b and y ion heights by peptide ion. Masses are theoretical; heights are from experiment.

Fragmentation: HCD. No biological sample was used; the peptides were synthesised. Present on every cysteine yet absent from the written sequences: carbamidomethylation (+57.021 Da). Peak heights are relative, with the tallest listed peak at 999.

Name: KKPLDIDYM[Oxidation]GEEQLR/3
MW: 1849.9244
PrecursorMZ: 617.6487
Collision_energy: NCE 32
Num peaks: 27
129.102 310 b2²⁺
175.119 140 y1
257.197 120 b2
288.203 70 y2
348.226 10 b6²⁺
405.740 100 b7²⁺
416.262 110 y3
439.705 100 y7²⁺
467.334 20 b4
487.271 60 b8²⁺
521.237 70 y8²⁺
545.304 300 y4
560.789 50 b9²⁺
582.361 70 b5
589.300 10 b10²⁺
653.821 20 b11²⁺
674.347 120 y5
695.445 50 b6
731.368 999 y6
797.875 60 y13²⁺
810.472 170 b7
861.922 10 y14²⁺
878.404 210 y7
973.535 90 b8
1041.467 70 y8
1156.494 50 y9
1384.605 10 y11

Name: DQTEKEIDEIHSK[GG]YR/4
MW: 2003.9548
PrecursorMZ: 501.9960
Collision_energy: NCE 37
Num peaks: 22
175.119 160 y1
244.093 170 b2
338.182 130 y2
345.140 20 b3
402.709 490 y5²⁺
459.251 190 y6²⁺
511.267 50 y11³⁺
523.773 110 y7²⁺
554.281 30 y12³⁺
580.320 200 y3
581.286 410 y8²⁺
587.964 60 y13³⁺
637.828 170 y9²⁺
667.352 999 y4
702.349 160 y10²⁺
731.321 90 b6
766.397 130 y11²⁺
804.411 679 y5
917.495 110 y6
1046.538 50 y7
1161.565 60 y8
1274.649 30 y9

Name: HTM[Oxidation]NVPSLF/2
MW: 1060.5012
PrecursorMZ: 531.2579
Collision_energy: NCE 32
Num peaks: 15
166.086 629 y1
239.114 60 b2
250.600 40 b4²⁺
279.170 180 y2
300.134 130 b5²⁺
348.660 20 b6²⁺
366.202 10 y3
386.149 30 b3
392.176 20 b7²⁺
463.255 180 y4
500.192 250 b4
599.261 999 b5
696.313 10 b6
783.345 330 b7
896.429 110 b8

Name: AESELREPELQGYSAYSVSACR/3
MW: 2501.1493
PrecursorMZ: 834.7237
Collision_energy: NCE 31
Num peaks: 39
175.119 200 y1
201.087 240 b2
288.119 40 b3
335.150 90 y2
406.187 170 y3
417.162 50 b4
421.695 30 y7²⁺
493.219 529 y4
521.246 50 b9²⁺
577.788 70 b10²⁺
592.287 380 y5
641.817 130 b11²⁺
670.328 260 b12²⁺
679.319 999 y6
686.347 180 b6
731.343 30 y13²⁺
751.860 90 b13²⁺
795.376 60 b14²⁺
795.865 50 y14²⁺
815.389 260 b7
842.383 899 y7
844.391 60 y15²⁺
912.442 50 b8
913.420 559 y8
986.963 50 y17²⁺
1000.452 889 y9
1041.485 509 b9
1043.505 140 y18²⁺
1108.026 60 y19²⁺
1151.542 160 y20²⁺
1154.569 410 b10
1163.515 210 y10
1164.526 70 b21²⁺
1220.536 559 y11
1282.627 200 b11
1339.649 240 b12
1348.595 100 y12
1502.712 70 b13
1660.781 40 b15

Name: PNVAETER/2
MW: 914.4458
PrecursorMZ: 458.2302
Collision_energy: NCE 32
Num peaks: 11
175.119 170 y1
212.103 939 b2
304.162 30 y2
311.171 200 b3
352.682 10 y6²⁺
382.208 30 b4
405.209 240 y3
534.252 430 y4
605.289 999 y5
704.357 779 y6
818.400 939 y7

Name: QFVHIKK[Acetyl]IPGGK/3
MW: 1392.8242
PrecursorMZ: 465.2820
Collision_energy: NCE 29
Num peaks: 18
147.113 100 y1
179.608 110 y4²⁺
204.134 120 y2
261.156 140 y3
276.134 20 b2
321.203 20 y6²⁺
358.208 999 y4
385.250 140 y7²⁺
441.792 140 y8²⁺
471.293 150 y5
510.322 460 y9²⁺
559.856 180 y10²⁺
624.367 40 b11²⁺
633.390 90 y11²⁺
641.398 150 y6
753.441 60 b6
769.493 130 y7
882.577 50 y8

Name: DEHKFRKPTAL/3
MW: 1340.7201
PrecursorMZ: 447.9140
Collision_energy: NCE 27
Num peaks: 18
132.102 509 y1
203.139 170 y2
245.077 120 b2
382.136 150 b3
401.239 30 y4
416.756 120 y7²⁺
471.251 70 b7²⁺
480.803 290 y8²⁺
510.231 50 b4
519.778 30 b8²⁺
549.333 909 y9²⁺
570.301 290 b9²⁺
605.820 999 b10²⁺
613.854 60 y10²⁺
657.299 20 b5
832.504 40 y7
941.495 20 b7
960.599 10 y8

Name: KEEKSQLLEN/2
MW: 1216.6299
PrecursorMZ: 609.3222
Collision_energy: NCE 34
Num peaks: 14
133.061 999 y1
258.145 202 b2
262.103 303 y2
375.187 89 y3
387.187 202 b3
422.232 278 b7²⁺
478.774 164 b8²⁺
515.282 278 b4
543.295 379 b9²⁺
843.457 620 b7
956.541 683 b8
960.500 164 y8
1085.584 215 b9
1089.542 126 y9

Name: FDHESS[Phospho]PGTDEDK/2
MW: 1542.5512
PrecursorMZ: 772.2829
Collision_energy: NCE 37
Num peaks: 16
147.113 330 y1
262.140 480 y2
263.103 30 b2
391.182 210 y3
400.162 789 b3
506.209 230 y4
529.204 450 b4
607.257 160 y5
616.236 120 b5
641.235 110 y11²⁺
664.278 120 y6
698.749 40 y12²⁺
761.331 999 y7
1015.362 60 y9
1144.404 30 y10
1281.463 30 y11

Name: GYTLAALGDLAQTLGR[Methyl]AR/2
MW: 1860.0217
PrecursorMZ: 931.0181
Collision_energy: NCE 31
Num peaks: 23
175.119 150 y1
221.092 40 b2
246.156 40 y2
322.140 210 b3
435.224 30 b4
500.307 999 y9²⁺
506.261 100 b5
557.820 90 y10²⁺
577.298 150 b6
586.331 30 y11²⁺
642.873 40 y12²⁺
678.391 110 y13²⁺
687.426 30 y6
690.382 80 b7
713.910 70 y14²⁺
770.452 130 y15²⁺
820.976 80 y16²⁺
862.430 80 b9
999.606 330 y9
1114.633 30 y10
1171.654 110 y11
1284.738 40 y12
1686.917 30 b17

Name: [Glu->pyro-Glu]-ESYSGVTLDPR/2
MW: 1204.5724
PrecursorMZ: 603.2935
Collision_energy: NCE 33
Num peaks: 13
175.119 90 y1
272.172 999 y2
362.135 70 b3
387.199 30 y3
449.167 50 b4
500.283 30 y4
506.188 50 b5
601.330 230 y5
605.257 20 b6
700.399 40 y6
706.304 10 b7
757.420 110 y7
844.452 50 y8

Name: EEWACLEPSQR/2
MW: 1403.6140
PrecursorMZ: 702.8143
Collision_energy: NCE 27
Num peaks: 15
175.119 60 y1
259.092 160 b2
303.178 10 y2
390.210 30 y3
487.262 999 y4
516.209 90 b4
573.772 90 y9²⁺
616.305 430 y5
676.240 40 b5
729.389 420 y6
789.324 40 b6
889.420 719 y7
918.366 30 b7
960.457 569 y8
1146.536 170 y9